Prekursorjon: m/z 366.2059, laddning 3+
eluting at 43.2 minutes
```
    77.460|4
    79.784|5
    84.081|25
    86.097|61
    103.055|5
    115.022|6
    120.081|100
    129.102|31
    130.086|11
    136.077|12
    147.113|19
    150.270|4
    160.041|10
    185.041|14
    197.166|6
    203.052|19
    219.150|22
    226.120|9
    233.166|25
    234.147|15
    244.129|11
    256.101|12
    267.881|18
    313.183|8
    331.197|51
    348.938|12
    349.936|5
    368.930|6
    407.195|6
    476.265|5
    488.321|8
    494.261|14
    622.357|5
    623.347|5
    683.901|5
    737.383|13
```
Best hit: VFIDKYPSK
Conf.: firm, 99%
PTMs: none
Formula: C53H81N11O14
Theoretical neutral mass: 1095.5964 Da
Protein match: Ribonuclease R (rnr, A0A0H2UPW1)
Location: 183-191
Organism: Streptococcus pneumoniae
Measured neutral mass: 1095.596 Da
Stretches of unproven order: V1-I3
Peak annotations: [(84.081, "immonium K-NH3"), (86.097, "immonium L/I"), (120.081, "immonium F"), (129.102, "y1-H2O"), (130.086, "y1-NH3"), (136.077, "immonium Y"), (147.113, "y1"), (219.150, "a2"), (234.147, "y2"), (244.129, "int DK"), (313.183, "y3-H2O"), (331.197, "y3"), (407.195, "int DKY"), (494.261, "y4"), (622.357, "y5"), (737.383, "y6")]

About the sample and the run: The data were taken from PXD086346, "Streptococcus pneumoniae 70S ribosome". The sample was prepared from Streptococcus pneumoniae TIGR4. Sample conditions: strain: TIGR4; material: purified 70S ribosome; extract: in-gel trypsin digest, three gel slices. Proteolysis was carried out with trypsin. Measured on Q Exactive HF.